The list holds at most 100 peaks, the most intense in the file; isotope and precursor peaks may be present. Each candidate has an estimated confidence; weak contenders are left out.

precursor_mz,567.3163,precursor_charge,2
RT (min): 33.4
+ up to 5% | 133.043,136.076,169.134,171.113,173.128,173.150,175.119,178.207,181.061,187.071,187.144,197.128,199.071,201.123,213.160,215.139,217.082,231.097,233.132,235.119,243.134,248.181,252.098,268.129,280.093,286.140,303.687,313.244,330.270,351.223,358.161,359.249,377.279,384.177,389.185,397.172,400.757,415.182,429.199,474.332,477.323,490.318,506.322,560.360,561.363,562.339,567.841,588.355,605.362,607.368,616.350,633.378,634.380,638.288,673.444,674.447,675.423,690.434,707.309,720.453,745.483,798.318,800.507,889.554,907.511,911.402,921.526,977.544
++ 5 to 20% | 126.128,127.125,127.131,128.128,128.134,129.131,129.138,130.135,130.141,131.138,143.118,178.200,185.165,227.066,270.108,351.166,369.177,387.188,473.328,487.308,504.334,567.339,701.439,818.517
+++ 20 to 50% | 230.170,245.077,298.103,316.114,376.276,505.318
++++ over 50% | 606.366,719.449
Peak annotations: y_1 +K(+229.16) (376.276), y_2 +E (505.318), y_3 +T (606.366), y_4 +L (719.449), y_5 +V (818.517), y_6 +A (889.554), b_2 +ED (245.077), b_3 +A (316.114), b_4 +V (415.182), y_1-NH3 (359.249), y_2-H2O (487.308), y_3-H2O (588.355), y_4-H2O (701.439), y_4-H2O(2+) (351.223), y_5-H2O (800.507), y_5-H2O(2+) (400.757), b_2-H2O (227.066), b_3-H2O (298.103), b_4-H2O (397.172), a_2 (217.082), a_4 (387.188), internal AV-CO (143.118), internal AV (171.113), internal VL-CO (185.165), internal DA (187.071), internal LT-CO (187.144), internal LT-H2O (197.128), internal VL (213.160), internal LT (215.139), internal TE (231.097), internal DAV (286.140), tag ion (230.170), reporter (126.128), reporter (127.125), reporter (127.131), reporter (128.128), reporter (128.134), reporter (129.131), reporter (129.138), reporter (130.135), reporter (130.141), reporter (131.138), y_1 iso1 (377.279), y_2 iso1 (506.322), y_3 iso1 (607.368), y_4 iso1 (720.453)
Best match: EDAVLTEK(+229.16) (99%)
Modifications: a TMT 6/10/11-plex tag on K8
Precursor mass error: +0.2 ppm
Intensity explained: 82%
Cleavages seen: 6 of 7
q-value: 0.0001
Protein match: Sulfhydryl oxidase 1 (Qsox1, Q8BND5)
Observed mass: 1132.618 Da

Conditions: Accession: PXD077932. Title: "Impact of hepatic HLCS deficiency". Organism: Mus musculus. Experimental condition: run type: fraction series; material: liver; genotype: Hlcs floxed; time: 24 h fasted; tmt mix: eGFP-injected control and iCre-injected Hlcs liver knockout; fraction: 16. Protease for the digest: trypsin. Setup: Orbitrap Fusion Lumos, HCD.